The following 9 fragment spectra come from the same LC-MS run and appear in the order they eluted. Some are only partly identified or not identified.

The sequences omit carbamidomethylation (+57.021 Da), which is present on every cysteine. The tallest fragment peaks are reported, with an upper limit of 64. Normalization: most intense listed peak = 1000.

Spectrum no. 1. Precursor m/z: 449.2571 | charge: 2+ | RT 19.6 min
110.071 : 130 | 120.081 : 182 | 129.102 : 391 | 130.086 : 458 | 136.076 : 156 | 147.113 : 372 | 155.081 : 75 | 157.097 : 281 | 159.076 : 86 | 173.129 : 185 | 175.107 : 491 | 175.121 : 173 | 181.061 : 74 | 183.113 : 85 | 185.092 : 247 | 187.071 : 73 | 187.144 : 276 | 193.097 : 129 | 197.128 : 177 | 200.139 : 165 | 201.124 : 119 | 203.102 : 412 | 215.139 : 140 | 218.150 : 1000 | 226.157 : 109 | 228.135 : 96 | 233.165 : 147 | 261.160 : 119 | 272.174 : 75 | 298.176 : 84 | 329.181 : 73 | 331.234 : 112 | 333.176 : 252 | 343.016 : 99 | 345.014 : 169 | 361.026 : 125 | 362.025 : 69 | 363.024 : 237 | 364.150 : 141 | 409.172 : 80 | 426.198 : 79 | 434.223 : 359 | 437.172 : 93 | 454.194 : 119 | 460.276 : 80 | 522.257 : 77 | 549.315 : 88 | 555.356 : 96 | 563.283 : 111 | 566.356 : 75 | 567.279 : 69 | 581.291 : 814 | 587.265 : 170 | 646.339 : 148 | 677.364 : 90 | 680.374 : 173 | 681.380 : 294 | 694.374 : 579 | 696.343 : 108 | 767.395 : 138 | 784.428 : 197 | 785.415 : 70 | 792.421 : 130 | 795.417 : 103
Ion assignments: 147.11: y(1) +K, 218.15: y(2) +A, 331.23: y(3) +L, 784.43: y(7), 228.14: b(2) +LN, 454.19: b(4) +N(-nh3)E, 567.28: b(5) +L, 129.10: y(1)-H2O, 130.09: y(1)-NH3, 201.12: y(2)-NH3, 555.36: y(5)-H2O, 767.40: y(7)-NH3, 437.17: b(4)-NH3, 200.14: a(2), 426.20: a(4)
Ranked matches:
- LNN(-nh3)ELLAK | 70%
Neutral mass: 896.500 Da

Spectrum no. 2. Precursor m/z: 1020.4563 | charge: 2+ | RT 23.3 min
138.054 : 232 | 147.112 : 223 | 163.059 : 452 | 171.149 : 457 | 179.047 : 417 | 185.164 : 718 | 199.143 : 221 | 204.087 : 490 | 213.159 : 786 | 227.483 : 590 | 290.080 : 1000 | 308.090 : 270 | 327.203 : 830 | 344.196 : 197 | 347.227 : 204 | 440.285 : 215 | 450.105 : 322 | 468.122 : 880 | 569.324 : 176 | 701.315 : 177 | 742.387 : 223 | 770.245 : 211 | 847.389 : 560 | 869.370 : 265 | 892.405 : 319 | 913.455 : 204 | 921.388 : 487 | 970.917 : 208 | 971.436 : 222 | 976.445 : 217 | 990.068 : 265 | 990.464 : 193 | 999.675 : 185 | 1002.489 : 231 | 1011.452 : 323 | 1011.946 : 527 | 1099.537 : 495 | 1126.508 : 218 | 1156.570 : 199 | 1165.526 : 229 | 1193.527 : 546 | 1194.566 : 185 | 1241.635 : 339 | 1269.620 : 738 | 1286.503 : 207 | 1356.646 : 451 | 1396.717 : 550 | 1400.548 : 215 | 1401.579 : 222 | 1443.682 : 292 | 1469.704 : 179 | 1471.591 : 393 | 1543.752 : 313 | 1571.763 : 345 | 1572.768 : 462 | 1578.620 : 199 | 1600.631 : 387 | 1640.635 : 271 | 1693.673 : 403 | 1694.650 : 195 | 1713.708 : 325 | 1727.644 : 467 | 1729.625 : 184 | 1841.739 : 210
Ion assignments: 147.11: y(1) +K, 347.23: y(3) +TV, 847.39: y(7), 1286.50: y(10) +CQE(na), 1400.55: y(11) +N, 1471.59: y(12) +A, 1600.63: y(13) +E, 1713.71: y(14) +L, 921.39: y(15)++ +Q, 970.92: y(16)++ +V, 199.14: b(2) +VV, 327.20: b(3) +Q, 440.29: b(4) +L, 569.32: b(5) +E, 1193.53: b(10), 1693.67: b(14), 171.15: a(2), 1165.53: a(10), 1011.45: precursor-H2O++, 1011.95: precursor-NH3++
Ranked matches:
- VVQLEANCQEPCQDTVK with a sodium ion in place of a proton (+21.982 Da) (unlocalised) | 90%
Protein match: Fibrinogen gamma-B chain (FGG, P12799) | Taxon: Bos taurus | Neutral mass: 2038.898 Da

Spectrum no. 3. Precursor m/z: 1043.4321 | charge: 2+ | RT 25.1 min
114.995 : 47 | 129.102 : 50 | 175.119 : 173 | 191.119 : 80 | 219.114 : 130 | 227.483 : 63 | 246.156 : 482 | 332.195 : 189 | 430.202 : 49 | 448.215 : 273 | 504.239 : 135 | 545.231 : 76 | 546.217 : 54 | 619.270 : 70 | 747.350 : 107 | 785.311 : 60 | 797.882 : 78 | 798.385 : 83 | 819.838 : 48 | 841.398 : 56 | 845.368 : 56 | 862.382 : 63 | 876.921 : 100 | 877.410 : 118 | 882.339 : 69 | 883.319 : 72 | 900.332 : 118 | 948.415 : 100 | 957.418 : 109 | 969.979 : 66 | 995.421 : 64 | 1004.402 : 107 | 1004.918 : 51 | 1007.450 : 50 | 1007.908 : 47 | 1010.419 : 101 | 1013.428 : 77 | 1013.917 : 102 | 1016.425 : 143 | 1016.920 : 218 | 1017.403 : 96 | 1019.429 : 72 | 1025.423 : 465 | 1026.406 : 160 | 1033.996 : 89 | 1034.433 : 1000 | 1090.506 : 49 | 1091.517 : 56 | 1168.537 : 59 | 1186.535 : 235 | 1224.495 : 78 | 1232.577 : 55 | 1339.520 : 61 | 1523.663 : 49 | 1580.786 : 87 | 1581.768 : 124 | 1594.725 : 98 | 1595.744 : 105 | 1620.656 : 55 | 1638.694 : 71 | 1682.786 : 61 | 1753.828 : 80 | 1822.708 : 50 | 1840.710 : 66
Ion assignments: none made
Ranked matches: no reliable match
Neutral mass: 2084.850 Da

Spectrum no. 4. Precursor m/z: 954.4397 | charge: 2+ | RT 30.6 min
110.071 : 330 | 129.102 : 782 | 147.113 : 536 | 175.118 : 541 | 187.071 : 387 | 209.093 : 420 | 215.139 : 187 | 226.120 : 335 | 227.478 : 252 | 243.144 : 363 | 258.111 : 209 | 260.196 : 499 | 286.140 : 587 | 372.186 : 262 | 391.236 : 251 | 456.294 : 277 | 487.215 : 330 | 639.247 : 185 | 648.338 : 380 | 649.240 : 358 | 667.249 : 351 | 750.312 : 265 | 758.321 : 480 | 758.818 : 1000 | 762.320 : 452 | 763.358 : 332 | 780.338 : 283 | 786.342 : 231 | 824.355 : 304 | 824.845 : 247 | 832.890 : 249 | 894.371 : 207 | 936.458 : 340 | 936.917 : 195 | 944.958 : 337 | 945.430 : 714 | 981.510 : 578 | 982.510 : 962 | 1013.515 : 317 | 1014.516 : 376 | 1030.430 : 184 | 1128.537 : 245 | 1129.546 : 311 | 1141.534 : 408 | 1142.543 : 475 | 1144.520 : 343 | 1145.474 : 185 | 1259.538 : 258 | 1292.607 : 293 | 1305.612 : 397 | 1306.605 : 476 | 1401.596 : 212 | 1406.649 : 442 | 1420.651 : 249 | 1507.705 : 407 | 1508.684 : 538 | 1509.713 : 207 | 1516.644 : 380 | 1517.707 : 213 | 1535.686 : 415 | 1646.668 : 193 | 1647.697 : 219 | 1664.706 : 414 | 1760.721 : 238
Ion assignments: 147.11: y(1) +K, 260.20: y(2) +L, 391.24: y(3) +M, 648.34: y(6) +AAD, 763.36: y(7) +D, 1013.52: y(9) +HL, 1128.54: y(10) +D, 1420.65: y(12) +Q(deam)Y, 1535.69: y(13) +D, 1664.71: y(14) +E, 243.14: b(2) +NK, 372.19: b(3) +E, 487.22: b(4) +D, 1259.54: b(10), 1401.60: b(12) +AA, 1516.64: b(13) +D, 758.82: b(13)++, 1760.72: b(15) +ML, 129.10: y(1)-H2O, 1646.67: y(14)-H2O, 1647.70: y(14)-NH3, 824.36: y(14)-NH3++, 226.12: b(2)-NH3, 750.31: b(13)-NH3++, 945.43: precursor-NH3++, 258.11: int. DAA, 110.07: imm. H, 1014.52: y(9) isotope, 1129.55: y(10) isotope
Ranked matches:
- NKEDQ(deam)YDHLDAADMLK isolated at M+1 | 60%
- NKEDQYDHLDAADMLK isolated at M+2 | 30%
Protein match: Heat shock 70 kDa protein 4 (HSPA4, E1BBY7) | Taxon: Bos taurus | Neutral mass: 1906.865 Da (M+1 peak)

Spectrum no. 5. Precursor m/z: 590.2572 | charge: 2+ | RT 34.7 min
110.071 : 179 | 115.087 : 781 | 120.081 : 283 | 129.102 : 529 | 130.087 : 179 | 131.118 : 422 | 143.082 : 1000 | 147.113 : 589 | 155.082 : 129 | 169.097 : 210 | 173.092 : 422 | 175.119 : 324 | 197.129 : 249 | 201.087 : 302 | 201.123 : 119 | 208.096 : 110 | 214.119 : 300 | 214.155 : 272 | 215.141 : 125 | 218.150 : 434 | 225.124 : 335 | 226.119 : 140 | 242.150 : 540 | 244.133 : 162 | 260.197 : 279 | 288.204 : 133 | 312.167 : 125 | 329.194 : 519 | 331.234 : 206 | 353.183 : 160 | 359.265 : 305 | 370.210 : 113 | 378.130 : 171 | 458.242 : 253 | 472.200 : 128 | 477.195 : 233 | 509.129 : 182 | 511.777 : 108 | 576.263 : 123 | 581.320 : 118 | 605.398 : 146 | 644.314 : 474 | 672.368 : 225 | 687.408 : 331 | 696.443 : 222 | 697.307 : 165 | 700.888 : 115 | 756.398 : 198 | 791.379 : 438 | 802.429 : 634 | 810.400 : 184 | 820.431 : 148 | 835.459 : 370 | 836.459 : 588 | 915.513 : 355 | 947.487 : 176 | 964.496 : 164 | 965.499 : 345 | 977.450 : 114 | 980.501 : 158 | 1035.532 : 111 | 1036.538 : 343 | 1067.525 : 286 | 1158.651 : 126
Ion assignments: 175.12: y(1) +R, 329.19: y(3) +PG, 458.24: y(4) +E, 644.31: y(5) +W, 791.38: y(6) +F, 977.45: y(8) +GE, 312.17: y(3)-NH3, 120.08: imm. F
Ranked matches:
- SN(deam)GEFWEPGR | 90%
Mass error: +0.5 ppm | Protein match: CD109 antigen (CD109, A0A3Q1M6A2) | Taxon: Bos taurus | Neutral mass: 1178.500 Da

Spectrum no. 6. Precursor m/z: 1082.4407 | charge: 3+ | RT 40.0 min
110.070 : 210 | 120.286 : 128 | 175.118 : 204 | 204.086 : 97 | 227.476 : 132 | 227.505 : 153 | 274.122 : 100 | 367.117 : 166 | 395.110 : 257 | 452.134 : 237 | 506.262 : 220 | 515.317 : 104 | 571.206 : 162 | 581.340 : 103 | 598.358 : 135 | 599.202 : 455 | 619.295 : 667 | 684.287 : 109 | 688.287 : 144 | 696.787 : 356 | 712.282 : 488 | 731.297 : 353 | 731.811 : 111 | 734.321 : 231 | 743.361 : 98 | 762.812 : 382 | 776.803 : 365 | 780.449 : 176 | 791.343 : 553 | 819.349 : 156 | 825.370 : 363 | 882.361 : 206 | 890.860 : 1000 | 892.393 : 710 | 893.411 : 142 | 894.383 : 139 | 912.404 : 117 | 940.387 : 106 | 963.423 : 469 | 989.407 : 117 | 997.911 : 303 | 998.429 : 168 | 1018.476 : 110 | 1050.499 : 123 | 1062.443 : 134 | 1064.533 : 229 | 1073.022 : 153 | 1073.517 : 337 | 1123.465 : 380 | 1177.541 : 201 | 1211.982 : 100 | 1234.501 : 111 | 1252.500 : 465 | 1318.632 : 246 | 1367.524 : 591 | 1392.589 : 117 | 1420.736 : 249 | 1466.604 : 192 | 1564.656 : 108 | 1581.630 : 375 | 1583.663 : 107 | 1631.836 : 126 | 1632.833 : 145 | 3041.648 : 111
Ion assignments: 175.12: y(1) +R, 619.30: y(5), 395.11: b(3) +CN(-nh3)H, 452.13: b(4) +G, 599.20: b(5) +F, 712.28: b(6) +I, 825.37: b(7) +L, 912.40: b(8) +S, 1392.59: b(12), 696.79: b(12)++, 776.80: b(13)++ +C, 890.86: b(15)++ +ID, 940.39: b(16)++ +V, 997.91: b(17)++ +D, 1062.44: b(18)++ +E, 1234.50: y(11)-NH3, 894.38: b(8)-H2O, 688.29: b(12)-NH3++, 882.36: b(15)-NH3++, 989.41: b(17)-NH3++, 367.12: a(3), 571.21: a(5), 684.29: a(6), 274.12: int. CI, 110.07: imm. H
Ranked matches:
- CN(-nh3)HGFILSHNNDCIDVDECATGNGNLCR | 75%
Neutral mass: 3244.300 Da

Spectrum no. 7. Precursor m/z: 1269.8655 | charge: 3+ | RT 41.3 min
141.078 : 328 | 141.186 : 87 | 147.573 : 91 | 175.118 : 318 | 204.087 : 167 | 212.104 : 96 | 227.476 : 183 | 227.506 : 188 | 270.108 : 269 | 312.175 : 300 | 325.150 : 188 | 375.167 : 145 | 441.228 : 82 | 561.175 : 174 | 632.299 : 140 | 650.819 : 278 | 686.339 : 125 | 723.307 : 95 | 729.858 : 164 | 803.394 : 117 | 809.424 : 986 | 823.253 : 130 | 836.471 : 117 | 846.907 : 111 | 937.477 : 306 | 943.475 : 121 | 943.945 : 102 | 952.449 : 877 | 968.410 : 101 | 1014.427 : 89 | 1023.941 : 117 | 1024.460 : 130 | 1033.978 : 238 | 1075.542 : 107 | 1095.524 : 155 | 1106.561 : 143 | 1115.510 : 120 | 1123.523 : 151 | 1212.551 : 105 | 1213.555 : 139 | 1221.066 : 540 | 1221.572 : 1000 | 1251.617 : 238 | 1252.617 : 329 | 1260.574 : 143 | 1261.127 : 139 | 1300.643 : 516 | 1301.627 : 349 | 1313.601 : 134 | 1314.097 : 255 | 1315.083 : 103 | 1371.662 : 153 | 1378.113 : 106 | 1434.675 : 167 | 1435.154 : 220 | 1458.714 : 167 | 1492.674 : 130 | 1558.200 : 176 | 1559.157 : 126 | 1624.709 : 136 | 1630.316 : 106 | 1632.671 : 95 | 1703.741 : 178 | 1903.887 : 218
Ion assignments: 175.12: y(1) +R, 312.18: y(2) +H, 441.23: y(3) +E, 809.42: y(7), 937.48: y(8) +Q, 1300.64: y(11) +PEH, 650.82: y(11)++, 1371.66: y(12) +A, 686.34: y(12)++, 1458.71: y(13) +S, 729.86: y(13)++, 803.39: y(14)++ +F, 846.91: y(15)++ +S, 1903.89: y(17) +PN, 952.45: y(17)++, 1033.98: y(18)++ +Y, 1115.51: y(19)++ +Y, 1221.57: y(21)++ +PN(deam), 1314.10: y(24)++ +GGA, 1378.11: y(25)++ +Q, 1435.15: y(26)++ +N, 1492.67: y(27)++ +D, 1558.20: y(28)++ +M, 1703.74: y(30)++ +CM, 270.11: b(3) +DGP, 561.18: b(5) +MC, 823.25: b(7) +MM, 943.95: y(17)-NH3++, 1212.55: y(21)-H2O++, 212.10: int. PN, 375.17: int. YPN
Ranked matches:
- DGPMCMMDNQGGAPN(deam)YYPNSFSAPEHQPSALEHR isolated at M+1 | 40%
- DGPMCMMDNQ(deam)GGAPNYYPNSFSAPEHQPSALEHR isolated at M+1 | 30%
- DGPMCMMDN(deam)QGGAPNYYPNSFSAPEHQPSALEHR isolated at M+1 | 15%
Protein match: Catalase (CAT, P00432) | Taxon: Bos taurus | Neutral mass: 3806.575 Da (M+1 peak)

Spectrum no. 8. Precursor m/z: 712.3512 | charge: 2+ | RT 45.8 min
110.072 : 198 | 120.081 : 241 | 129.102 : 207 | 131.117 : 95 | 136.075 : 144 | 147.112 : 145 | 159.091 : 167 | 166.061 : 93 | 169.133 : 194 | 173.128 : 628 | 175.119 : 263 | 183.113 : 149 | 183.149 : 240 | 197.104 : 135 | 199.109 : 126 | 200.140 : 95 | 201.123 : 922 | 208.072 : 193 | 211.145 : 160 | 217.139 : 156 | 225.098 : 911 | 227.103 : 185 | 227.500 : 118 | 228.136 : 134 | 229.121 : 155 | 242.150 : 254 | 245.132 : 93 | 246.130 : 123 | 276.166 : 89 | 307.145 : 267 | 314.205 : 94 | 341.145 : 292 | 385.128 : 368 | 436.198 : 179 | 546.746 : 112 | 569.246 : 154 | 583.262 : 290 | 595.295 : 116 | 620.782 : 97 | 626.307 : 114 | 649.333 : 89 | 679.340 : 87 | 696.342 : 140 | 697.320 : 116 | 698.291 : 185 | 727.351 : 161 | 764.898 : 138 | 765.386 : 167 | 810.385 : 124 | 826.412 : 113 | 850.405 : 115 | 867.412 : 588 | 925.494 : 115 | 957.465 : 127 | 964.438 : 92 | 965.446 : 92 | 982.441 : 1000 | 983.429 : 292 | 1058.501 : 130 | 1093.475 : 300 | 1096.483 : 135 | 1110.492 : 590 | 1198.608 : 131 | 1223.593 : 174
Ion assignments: 175.12: y(1) +R, 276.17: y(2) +T, 436.20: y(3) +C, 583.26: y(4) +F, 696.34: y(5) +L, 810.39: y(6) +N, 867.41: y(7) +G, 982.44: y(8) +N(deam), 1110.49: y(9) +Q, 1223.59: y(10) +L, 201.12: b(2) +SL, 314.21: b(3) +L, 964.44: y(8)-H2O, 1093.48: y(9)-NH3, 546.75: y(9)-H2O++, 183.11: b(2)-H2O, 173.13: a(2), 242.15: int. LQ, 120.08: imm. F, 965.45: y(8)-H2O isotope
Ranked matches:
- SLLQN(deam)GNLFCTR | 99%
Mass error: -3.3 ppm | Protein match: SPINK5 protein (SPINK5, A6QQG1) | Taxon: Bos taurus | Neutral mass: 1422.688 Da

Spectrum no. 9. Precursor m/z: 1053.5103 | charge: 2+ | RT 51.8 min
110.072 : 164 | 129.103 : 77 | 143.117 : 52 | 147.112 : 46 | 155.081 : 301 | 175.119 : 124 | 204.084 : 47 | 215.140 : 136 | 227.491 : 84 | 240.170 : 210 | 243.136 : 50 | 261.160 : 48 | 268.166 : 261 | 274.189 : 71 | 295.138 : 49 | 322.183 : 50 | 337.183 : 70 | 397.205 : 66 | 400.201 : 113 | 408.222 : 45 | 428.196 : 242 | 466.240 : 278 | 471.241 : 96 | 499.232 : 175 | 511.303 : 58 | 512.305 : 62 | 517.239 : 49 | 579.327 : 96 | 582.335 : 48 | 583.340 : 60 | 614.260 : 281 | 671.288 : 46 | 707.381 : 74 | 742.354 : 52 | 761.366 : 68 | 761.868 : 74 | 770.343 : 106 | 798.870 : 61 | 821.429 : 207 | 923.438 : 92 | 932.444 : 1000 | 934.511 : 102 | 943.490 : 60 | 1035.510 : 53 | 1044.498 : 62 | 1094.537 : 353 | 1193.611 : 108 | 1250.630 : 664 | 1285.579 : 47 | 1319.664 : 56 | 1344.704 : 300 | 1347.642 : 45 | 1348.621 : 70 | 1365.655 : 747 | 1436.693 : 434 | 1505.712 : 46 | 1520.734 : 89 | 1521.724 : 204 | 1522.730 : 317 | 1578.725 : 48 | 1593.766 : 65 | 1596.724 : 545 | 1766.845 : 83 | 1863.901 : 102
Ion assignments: 175.12: y(1) +R, 322.18: y(2) +F, 466.24: y(4) +GS, 579.33: y(5) +I, 707.38: y(6) +Q, 821.43: y(7) +N, 934.51: y(8) +I, 1094.54: y(9) +C, 1193.61: y(10) +V, 1250.63: y(11) +G, 1365.66: y(12) +N(deam), 1436.69: y(13) +A, 1596.72: y(14) +C, 798.87: y(14)++, 1766.85: y(16) +GI, 1863.90: y(17) +P, 932.44: y(17)++, 243.14: b(2) +EI, 397.21: b(4) +PG, 1285.58: b(12), 1347.64: y(12)-H2O, 1348.62: y(12)-NH3, 1578.73: y(14)-H2O, 923.44: y(17)-H2O++, 215.14: a(2), 1044.50: precursor-H2O++, 155.08: int. PG, 268.17: int. IPG, 428.20: int. PGIC, 499.23: int. PGICA, 614.26: int. PGICAN(deam)
Ranked matches:
- EIPGICAN(deam)GVCINQIGSFR | 99%
Mass error: +1.3 ppm | Protein match: Fibrillin-2 (FBN2, F1MTZ4) | Taxon: Bos taurus | Neutral mass: 2105.006 Da

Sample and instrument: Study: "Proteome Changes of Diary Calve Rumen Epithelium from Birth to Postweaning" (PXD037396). Sample species: Bos taurus. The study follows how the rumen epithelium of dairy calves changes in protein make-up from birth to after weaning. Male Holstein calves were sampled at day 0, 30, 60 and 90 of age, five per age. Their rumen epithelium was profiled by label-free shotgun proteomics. Recorded for this sample: strain: Holstein; material: rumen epithelium. Digest: trypsin. The measurements used Q Exactive HF as the mass spectrometer and HCD for fragmentation.